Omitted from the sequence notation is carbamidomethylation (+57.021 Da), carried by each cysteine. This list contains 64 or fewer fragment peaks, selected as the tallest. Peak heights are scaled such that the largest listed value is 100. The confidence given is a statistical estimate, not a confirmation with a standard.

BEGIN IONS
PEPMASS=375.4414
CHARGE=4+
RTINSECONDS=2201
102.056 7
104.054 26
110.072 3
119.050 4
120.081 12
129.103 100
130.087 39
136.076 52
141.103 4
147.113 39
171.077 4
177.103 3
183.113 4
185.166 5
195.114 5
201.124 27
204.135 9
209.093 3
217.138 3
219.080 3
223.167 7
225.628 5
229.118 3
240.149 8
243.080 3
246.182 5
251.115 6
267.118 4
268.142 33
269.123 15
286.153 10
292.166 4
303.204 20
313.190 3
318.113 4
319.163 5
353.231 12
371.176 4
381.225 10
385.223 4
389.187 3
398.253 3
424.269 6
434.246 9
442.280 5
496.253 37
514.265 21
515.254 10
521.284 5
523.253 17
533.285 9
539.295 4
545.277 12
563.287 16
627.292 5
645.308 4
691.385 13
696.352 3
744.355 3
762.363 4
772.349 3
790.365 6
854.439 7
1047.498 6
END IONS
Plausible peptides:
1) ERLDMYKEMGVK (near certain)
Calculated mass: 1497.7320 Da
Precursor error: +3.0 ppm
Share of listed intensity explained: 74%
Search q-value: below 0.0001
Observed mass: 1497.736 Da
Annotated peaks: y1 147.113 | y2 246.182 | y3 303.204 | y4 434.246 | y5 563.287 | y6 691.385 | y7 854.439 | b2 286.153 | b4 514.265 | b5 645.308 | b10++ 627.292 | y1-H2O 129.103 | y1-NH3 130.087 | y5-H2O 545.277 | b2-H2O 268.142 | b2-NH3 269.123 | b3-H2O 381.225 | b4-H2O 496.253 | b6-H2O 790.365 | b8-H2O 1047.498 | a1 102.056 | internal LD-CO 201.124 | internal LD 229.118 | internal YK 292.166 | internal EMG 318.113 | internal KEM-H2O 371.176 | internal RLD 385.223 | internal KEM 389.187 | immonium M 104.054 | immonium Y 136.076

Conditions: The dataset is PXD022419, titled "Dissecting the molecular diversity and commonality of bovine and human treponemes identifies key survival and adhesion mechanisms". Conditions of this sample: material: cell pellet. Digest: trypsin. Acquisition was done on Q Exactive.